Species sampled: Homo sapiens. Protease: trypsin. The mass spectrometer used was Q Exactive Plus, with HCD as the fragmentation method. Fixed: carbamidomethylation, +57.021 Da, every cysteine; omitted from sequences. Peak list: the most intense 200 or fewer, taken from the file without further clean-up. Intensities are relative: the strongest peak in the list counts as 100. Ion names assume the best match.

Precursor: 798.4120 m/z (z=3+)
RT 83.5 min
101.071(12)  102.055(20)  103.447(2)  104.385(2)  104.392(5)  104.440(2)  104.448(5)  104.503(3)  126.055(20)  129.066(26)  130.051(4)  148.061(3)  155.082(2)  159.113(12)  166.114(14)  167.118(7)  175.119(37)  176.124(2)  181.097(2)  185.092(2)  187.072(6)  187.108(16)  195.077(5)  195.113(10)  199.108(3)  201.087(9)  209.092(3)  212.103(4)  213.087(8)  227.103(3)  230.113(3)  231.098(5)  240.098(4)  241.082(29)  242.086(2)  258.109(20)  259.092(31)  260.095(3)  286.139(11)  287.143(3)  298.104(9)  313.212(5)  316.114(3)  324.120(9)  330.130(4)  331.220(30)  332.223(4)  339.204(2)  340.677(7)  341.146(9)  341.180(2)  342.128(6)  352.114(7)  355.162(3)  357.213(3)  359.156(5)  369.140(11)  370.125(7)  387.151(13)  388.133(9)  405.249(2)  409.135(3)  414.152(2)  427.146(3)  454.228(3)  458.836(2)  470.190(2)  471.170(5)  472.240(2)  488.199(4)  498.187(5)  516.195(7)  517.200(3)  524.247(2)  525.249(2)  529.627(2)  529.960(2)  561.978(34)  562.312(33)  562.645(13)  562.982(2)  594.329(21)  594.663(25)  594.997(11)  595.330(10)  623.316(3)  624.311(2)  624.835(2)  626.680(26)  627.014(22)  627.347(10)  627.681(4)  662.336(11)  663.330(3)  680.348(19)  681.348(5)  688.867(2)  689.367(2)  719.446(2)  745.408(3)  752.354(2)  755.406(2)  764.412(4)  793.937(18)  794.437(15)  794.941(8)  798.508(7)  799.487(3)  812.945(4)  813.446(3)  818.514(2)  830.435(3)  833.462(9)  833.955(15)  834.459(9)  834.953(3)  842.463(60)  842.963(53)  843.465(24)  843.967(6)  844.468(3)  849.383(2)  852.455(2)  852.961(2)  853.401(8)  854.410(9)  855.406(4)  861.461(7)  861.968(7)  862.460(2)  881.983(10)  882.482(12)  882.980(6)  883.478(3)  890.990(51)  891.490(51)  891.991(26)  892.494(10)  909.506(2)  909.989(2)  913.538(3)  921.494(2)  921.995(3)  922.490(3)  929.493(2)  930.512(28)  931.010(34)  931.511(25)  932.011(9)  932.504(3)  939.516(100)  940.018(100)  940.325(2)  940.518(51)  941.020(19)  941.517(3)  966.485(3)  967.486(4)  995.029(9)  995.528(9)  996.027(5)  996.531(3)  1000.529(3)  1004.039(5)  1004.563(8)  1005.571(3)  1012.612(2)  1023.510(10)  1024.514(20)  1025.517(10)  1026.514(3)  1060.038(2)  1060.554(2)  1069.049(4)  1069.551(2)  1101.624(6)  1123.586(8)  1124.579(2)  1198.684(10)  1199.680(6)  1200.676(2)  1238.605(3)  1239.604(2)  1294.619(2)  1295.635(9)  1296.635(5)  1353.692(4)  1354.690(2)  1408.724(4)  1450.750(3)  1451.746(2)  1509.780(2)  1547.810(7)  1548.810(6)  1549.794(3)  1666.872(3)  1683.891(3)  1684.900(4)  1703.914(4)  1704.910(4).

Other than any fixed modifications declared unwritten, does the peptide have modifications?
None.

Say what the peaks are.
175.12 y(1), 331.22 y(2), 166.11 y(2)(2+), 680.35 y(5), 340.68 y(5)(2+), 624.84 y(11)(2+), 688.87 y(12)(2+), 745.41 y(13)(2+), 793.94 y(14)(2+), 842.46 y(15)(2+), 890.99 y(16)(2+), 939.52 y(17)(2+), 1004.04 y(18)(2+), 129.07 b(2), 258.11 b(3), 387.15 b(4), 516.20 b(5), 313.21 y(2)-H2O, 662.34 y(5)-H2O, 849.38 y(7)-NH3, 1060.55 y(9)-H2O, 833.46 y(15)-H2O(2+), 833.96 y(15)-NH3(2+), 881.98 y(16)-H2O(2+), 882.48 y(16)-NH3(2+), 930.51 y(17)-H2O(2+), 995.03 y(18)-H2O(2+), 1060.04 y(19)-NH3(2+), 240.10 b(3)-H2O, 369.14 b(4)-H2O, 498.19 b(5)-H2O, 101.07 a(2), 230.11 a(3), 359.16 a(4), 488.20 a(5), 167.12 int PP-CO, 187.07 int AD, 195.11 int PP, 199.11 int EP-CO, 201.09 int AE, 209.09 int EP-H2O, 227.10 int EP, 231.10 int EE-CO, 241.08 int EE-H2O, 259.09 int EE, 286.14 int VAD, 330.13 int AEE, 339.20 int PLQ, 370.13 int EEE-H2O, 388.13 int EEE, 405.25 int PPPL, 102.06 immonium E, 176.12 y(1) 13C, 242.09 int EE-H2O 13C, 260.10 int EE 13C, 287.14 int VAD 13C, 332.22 y(2) 13C, 341.18 y(5)(2+) 13C, 517.20 b(5) 13C, 681.35 y(5) 13C, 689.37 y(12)(2+) 13C, 794.44 y(14)(2+) 13C, 794.94 y(14)(2+) 13C2, 834.46 y(15)-NH3(2+) 13C, 834.95 y(15)-NH3(2+) 13C2, 842.96 y(15)(2+) 13C, 843.47 y(15)(2+) 13C2, 843.97 y(15)(2+) 13C3, 882.98 y(16)-NH3(2+) 13C, 883.48 y(16)-NH3(2+) 13C2, 891.49 y(16)(2+) 13C, 891.99 y(16)(2+) 13C2, 892.49 y(16)(2+) 13C3, 931.01 y(17)-H2O(2+) 13C, 931.51 y(17)-H2O(2+) 13C2, 932.01 y(17)-H2O(2+) 13C3, 940.02 y(17)(2+) 13C, 940.52 y(17)(2+) 13C2, 941.02 y(17)(2+) 13C3, 995.53 y(18)-H2O(2+) 13C, 996.03 y(18)-H2O(2+) 13C2, 996.53 y(18)-H2O(2+) 13C3

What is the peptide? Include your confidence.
{"GAEEEPPPPLQAVLVADSFDRR": 0.99}
Likely interfering peptide: SVLGDVGITEVFSDR (2+), giving 187.11 b(2), 357.21 b(4), 472.24 b(5), 524.25 y(4), 623.32 y(5), 752.35 y(6), 853.40 y(7), 966.49 y(8), 1023.51 y(9)